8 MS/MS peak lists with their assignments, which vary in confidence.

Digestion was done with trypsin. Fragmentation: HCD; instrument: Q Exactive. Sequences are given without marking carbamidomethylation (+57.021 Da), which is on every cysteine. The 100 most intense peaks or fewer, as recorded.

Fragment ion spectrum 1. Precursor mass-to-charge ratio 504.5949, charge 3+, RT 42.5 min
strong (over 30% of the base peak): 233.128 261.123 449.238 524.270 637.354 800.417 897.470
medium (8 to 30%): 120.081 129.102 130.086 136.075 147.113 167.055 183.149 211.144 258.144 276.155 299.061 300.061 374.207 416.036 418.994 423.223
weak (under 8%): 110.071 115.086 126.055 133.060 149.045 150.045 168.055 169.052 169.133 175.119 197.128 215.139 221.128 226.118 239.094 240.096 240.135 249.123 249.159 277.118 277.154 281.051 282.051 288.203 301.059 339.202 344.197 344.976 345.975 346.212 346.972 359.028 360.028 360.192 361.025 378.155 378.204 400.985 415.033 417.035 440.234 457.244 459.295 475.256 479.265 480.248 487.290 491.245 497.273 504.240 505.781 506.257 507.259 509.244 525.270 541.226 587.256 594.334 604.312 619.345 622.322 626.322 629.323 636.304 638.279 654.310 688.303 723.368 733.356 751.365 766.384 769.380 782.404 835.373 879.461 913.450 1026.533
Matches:
1) M[Oxidation]IPQLFHPDELR (60%)
Measured neutral mass: 1510.763 Da
Explained peaks: immonium H (110.071), immonium F (120.081), y1 (175.119), b2-CH4SO (197.128), a2 (233.128), b2 (261.123), y2 (288.203), y10^2+ (626.322), y5 (629.323), y6 (766.384), y7 (913.450), y8 (1026.533)

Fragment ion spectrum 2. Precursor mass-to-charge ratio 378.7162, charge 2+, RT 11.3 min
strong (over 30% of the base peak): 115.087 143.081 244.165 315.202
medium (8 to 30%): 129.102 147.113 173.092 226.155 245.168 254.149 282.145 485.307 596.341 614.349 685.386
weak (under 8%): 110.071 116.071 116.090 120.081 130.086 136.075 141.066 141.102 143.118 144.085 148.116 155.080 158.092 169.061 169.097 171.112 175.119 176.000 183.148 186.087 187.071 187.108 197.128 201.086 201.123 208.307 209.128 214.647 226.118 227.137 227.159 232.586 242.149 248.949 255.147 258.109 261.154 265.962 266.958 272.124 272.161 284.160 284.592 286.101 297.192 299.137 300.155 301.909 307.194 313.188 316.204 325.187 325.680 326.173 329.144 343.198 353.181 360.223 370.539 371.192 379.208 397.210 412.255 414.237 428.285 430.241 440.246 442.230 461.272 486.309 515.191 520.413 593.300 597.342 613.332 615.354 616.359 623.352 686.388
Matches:
1) AAEGIAPK (90%)
Elemental formula: C33H57N9O11
Theoretical neutral mass: 755.4178 Da
Error: +0.1 ppm
Measured neutral mass: 755.418 Da
Explained peaks: a2 (115.087), a2 M+1 (116.090), y1-H2O (129.102), y1-NH3 (130.086), int AP-CO (141.102), b2 (143.081), int GI-CO (143.118), b2 M+1 (144.085), y1 (147.113), y1 M+1 (148.116), int EG-H2O (169.061), int AP (169.097), int GI (171.112), int AE-CO (173.092), int EG (187.071), int AE (201.086), y4^2+ (214.647), y2-H2O (226.155), y2-NH3 (227.137), y2-H2O M+1 (227.159), int GIA (242.149), y2 (244.165), y2 M+1 (245.168), int AEG (258.109), b3 (272.124), int EGI-H2O (282.145), y3-H2O (297.192), int EGI (300.155), y3 (315.202), y3 M+1 (316.204), b4 (329.144), y7^2+ (343.198), int AEGI (371.192), a5 (414.237), y4 (428.285), b5 (442.230), y5 (485.307), y5 M+1 (486.309), y6-H2O (596.341), y6-H2O M+1 (597.342), y6 (614.349), y6 M+1 (615.354), y6 M+2 (616.359), y7 (685.386), y7 M+1 (686.388)

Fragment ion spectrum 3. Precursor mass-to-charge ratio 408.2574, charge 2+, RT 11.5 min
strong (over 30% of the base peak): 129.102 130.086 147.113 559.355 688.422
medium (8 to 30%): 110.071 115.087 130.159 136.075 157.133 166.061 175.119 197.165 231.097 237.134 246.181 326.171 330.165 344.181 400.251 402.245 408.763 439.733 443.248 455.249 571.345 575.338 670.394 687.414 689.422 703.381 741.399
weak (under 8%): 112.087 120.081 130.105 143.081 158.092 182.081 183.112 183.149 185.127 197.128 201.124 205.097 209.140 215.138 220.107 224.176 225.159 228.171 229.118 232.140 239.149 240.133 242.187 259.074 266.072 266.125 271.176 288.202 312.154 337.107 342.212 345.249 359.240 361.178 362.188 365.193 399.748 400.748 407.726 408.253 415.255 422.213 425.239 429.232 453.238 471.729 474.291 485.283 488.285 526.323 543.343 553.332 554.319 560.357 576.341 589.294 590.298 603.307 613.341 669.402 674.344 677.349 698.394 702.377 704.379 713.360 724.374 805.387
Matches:
1) KQSLALR (90%)
Elemental formula: C35H66N12O10
Theoretical neutral mass: 814.5025 Da
Error: -2.7 ppm
Measured neutral mass: 814.500 Da
Explained peaks: immonium R-NH3 (112.087), y1-NH3 (158.092), y1 (175.119), b2-H2O (239.149), b2-NH3 (240.133), y2-NH3 (271.176), y2 (288.202), y3-NH3 (342.212), y3 (359.240), precursor-NH3^2+ (399.748), y5 (559.355), y5 M+1 (560.357), y6-H2O (669.402), y6 (687.414)

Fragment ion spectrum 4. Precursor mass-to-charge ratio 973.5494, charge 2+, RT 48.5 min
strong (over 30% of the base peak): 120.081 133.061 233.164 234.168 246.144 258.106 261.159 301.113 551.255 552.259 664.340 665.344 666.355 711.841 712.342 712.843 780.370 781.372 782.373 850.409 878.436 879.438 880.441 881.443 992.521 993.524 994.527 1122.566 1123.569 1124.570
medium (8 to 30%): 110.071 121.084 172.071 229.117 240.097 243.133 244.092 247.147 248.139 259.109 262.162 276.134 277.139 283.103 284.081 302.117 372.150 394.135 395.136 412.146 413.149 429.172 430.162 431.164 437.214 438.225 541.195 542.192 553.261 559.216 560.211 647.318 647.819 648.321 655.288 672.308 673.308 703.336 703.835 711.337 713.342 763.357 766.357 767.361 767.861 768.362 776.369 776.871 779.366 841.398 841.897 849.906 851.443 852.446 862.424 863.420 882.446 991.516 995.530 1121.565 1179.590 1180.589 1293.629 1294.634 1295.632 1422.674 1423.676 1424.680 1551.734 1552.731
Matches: none found
Measured neutral mass: 1945.084 Da

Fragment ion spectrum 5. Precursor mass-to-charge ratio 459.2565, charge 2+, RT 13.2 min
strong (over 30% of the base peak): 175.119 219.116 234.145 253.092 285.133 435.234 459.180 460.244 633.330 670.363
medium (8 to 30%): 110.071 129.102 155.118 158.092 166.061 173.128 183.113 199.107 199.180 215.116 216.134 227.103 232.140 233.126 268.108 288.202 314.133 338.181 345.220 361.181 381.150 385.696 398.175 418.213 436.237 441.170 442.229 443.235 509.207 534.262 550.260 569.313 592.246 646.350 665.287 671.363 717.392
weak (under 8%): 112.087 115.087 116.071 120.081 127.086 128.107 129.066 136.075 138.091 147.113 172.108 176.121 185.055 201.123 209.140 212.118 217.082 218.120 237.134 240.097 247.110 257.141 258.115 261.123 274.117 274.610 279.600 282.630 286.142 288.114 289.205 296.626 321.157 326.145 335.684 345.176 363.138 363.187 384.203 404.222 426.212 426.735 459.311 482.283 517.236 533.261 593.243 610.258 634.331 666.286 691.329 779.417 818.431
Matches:
1) VTALETQR (90%)
Elemental formula: C38H68N12O14
Theoretical neutral mass: 916.4978 Da
Error: +0.7 ppm
Measured neutral mass: 916.498 Da
Explained peaks: immonium R-NH3 (112.087), y1-NH3 (158.092), a2 (173.128), y1 (175.119), y1 M+1 (176.121), b2-H2O (183.113), b2 (201.123), y3 (404.222), y4 (533.261), y5 (646.350), y6 (717.392), y7 (818.431)

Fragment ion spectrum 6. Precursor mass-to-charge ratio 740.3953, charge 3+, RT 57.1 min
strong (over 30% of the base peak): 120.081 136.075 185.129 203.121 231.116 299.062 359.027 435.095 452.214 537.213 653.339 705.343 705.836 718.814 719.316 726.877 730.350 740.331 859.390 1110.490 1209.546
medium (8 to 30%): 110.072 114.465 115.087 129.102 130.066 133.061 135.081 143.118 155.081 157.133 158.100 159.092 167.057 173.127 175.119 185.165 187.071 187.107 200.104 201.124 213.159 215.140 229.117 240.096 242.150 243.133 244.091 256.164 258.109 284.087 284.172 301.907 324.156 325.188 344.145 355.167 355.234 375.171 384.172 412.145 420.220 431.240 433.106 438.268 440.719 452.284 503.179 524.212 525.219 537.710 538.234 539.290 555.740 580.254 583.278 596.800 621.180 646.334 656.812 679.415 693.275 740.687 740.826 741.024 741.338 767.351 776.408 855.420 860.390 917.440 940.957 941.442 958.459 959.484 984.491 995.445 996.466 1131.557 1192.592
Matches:
1) IAAVLQTLPPEQVEFYTSGR (99%)
Elemental formula: C101H159N25O31
Theoretical neutral mass: 2218.1634 Da
Error: +0.3 ppm
Measured neutral mass: 2218.164 Da
Explained peaks: immonium F (120.081), immonium Y (136.075), a2 (157.133), y1 (175.119), b2 (185.129), int AAV (242.150), b3 (256.164), int PPE (324.156), b4 (355.234), y4 (420.220), int PPEQ (452.214), y5 (583.278), y11^2+ (656.812), b7-H2O (679.415), y12^2+ (705.343), y6 (730.350), y7 (859.390), y7 M+1 (860.390), y8-NH3 (941.442), y8 (958.459)

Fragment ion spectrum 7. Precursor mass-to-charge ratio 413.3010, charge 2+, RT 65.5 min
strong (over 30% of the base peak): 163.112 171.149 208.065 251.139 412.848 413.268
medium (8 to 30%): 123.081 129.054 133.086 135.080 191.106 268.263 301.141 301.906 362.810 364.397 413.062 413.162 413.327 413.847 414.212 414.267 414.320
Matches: no peptide assigned
Measured neutral mass: 824.587 Da

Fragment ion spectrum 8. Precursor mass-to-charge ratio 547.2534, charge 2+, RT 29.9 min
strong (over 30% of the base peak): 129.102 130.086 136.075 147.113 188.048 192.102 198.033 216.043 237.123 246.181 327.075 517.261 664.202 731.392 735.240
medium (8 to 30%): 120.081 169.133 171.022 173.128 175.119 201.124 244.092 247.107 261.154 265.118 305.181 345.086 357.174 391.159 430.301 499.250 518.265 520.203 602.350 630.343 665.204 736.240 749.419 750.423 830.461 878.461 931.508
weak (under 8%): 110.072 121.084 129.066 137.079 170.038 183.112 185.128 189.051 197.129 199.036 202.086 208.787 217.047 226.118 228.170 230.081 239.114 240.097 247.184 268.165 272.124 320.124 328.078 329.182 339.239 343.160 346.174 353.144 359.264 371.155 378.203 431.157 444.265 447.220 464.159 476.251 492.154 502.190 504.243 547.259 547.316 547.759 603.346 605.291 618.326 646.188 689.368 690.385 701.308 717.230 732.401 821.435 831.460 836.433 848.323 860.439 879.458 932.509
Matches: not identified
Measured neutral mass: 1092.492 Da